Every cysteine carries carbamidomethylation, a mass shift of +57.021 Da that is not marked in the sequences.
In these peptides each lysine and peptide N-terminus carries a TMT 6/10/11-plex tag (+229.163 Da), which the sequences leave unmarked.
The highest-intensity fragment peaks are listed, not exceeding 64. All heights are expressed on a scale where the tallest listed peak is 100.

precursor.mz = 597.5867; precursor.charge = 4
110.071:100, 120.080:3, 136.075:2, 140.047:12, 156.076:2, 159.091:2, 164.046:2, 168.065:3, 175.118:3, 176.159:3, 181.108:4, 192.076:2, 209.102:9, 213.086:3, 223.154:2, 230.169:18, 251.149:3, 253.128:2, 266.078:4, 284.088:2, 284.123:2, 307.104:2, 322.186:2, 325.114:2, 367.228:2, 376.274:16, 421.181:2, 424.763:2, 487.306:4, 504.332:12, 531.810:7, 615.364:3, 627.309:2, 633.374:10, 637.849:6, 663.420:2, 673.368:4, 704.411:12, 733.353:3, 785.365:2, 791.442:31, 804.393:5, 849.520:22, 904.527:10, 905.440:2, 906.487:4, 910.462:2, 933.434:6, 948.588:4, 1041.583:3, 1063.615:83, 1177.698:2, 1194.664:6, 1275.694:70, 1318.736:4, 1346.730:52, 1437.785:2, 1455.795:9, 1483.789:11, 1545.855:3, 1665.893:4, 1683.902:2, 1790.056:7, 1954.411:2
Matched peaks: 376.274 [y1+ +K], 504.332 [y2+ +Q], 633.374 [y3+ +E], 704.411 [y4+ +A], 791.442 [y5+ +S], 904.527 [y6+ +L], 1041.583 [y7+ +H], 849.520 [b3+ +KFN[+0.9840]], 948.588 [b4+ +V], 1063.615 [b5+ +D], 1275.694 [b7+ +PD], 1346.730 [b8+ +A], 1483.789 [b9+ +H], 1683.902 [b11+ +LS], 487.306 [y2-NH3+], 615.364 [y3-H2O+], 1665.893 [b11-H2O+], 1318.736 [a8+], 1455.795 [a9+], 181.108 [internal AH-CO], 209.102 [internal AH], 213.086 [internal DP], 223.154 [internal HL-CO], 251.149 [internal HL], 284.123 [internal PDA], 322.186 [internal AHL], 421.181 [internal PDAH], 110.071 [H immonium], 120.080 [F immonium], 230.169 [tag ion]
What it could be:
#1 KFN[+0.9840]VDPDAHLSAEQK | 98%
Formula: C98[13C]12H174N23[15N]3O32; Calculated monoisotopic mass: 2386.3101 Da; Bonds covered: 11 of 14; From protein: Failed axon connections homolog (NEMVEDRAFT_v1g98829, A7RZI7); Location: 71-85

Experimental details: Sample species: Nematostella vectensis. Proteins were subjected to digestion with trypsin. Run on Q Exactive.